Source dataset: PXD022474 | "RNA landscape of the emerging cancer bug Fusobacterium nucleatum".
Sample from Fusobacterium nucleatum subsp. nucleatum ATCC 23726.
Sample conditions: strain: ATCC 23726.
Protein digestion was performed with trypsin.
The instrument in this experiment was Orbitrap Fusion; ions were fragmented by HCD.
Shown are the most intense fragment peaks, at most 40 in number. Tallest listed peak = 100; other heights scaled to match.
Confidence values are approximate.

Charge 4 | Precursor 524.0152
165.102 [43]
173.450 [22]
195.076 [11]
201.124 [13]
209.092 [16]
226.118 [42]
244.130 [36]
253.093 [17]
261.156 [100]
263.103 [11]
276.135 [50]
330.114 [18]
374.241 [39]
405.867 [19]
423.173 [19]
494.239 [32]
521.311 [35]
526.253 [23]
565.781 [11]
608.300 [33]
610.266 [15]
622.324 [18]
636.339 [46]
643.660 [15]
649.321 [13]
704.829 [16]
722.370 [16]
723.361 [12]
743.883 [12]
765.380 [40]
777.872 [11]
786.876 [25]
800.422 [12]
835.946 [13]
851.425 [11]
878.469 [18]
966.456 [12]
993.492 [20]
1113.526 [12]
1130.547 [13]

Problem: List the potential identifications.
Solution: FQM[Oxidation]ALDKIHDLEDFINK
Chance of being right: 0.99

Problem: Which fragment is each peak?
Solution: 244.130 = y2-NH3, 253.093 = internal HD, 261.156 = y2, 263.103 = internal DF, 276.135 = b2, 374.241 = y3, 405.867 = b10+++, 423.173 = b3, 521.311 = y4, 565.781 = y9++, 608.300 = b10++, 622.324 = y10++, 636.339 = y5, 743.883 = y12++, 765.380 = y6, 777.872 = b13-H2O++, 786.876 = b13++, 800.422 = y13++, 835.946 = y14++, 878.469 = y7, 993.492 = y8, 1113.526 = y9-NH3, 1130.547 = y9